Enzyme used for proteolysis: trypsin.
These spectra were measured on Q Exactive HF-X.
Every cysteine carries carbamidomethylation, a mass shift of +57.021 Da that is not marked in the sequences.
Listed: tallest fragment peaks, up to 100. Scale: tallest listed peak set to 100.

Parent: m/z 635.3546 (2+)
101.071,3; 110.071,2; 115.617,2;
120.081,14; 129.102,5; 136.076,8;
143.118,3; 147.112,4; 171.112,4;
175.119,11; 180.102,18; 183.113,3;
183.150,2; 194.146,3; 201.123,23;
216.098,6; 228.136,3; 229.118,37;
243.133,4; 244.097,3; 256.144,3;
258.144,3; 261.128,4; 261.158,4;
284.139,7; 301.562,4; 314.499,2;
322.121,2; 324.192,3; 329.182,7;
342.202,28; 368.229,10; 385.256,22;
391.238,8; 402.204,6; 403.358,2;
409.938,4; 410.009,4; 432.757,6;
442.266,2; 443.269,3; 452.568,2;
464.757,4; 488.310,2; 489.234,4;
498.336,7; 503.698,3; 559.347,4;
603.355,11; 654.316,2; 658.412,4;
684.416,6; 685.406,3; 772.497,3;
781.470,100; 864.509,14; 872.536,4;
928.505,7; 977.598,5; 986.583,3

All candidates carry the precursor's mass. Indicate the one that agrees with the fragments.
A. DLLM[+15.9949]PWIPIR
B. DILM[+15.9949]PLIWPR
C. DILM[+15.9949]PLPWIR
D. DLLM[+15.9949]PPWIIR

Pick A, DLLM[+15.9949]PWIPIR.

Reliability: high, 99%
Fragment ions: 175.119 is y1, 201.123 is a2, 229.118 is b2, 256.144 is internal-PW-CO, 261.128 is internal-LM[+15.9949], 284.139 is internal-PW, 324.192 is b3-H2O, 342.202 is b3, 368.229 is y3-NH3, 385.256 is y3, 391.238 is y6^2+, 432.757 is y7-CH4SO^2+, 464.757 is y7^2+, 489.234 is b4, 498.336 is y4, 603.355 is parent-CH4SO^2+, 684.416 is y5, 781.470 is y6, 864.509 is y7-CH4SO, 928.505 is y7, 977.598 is y8-CH4SO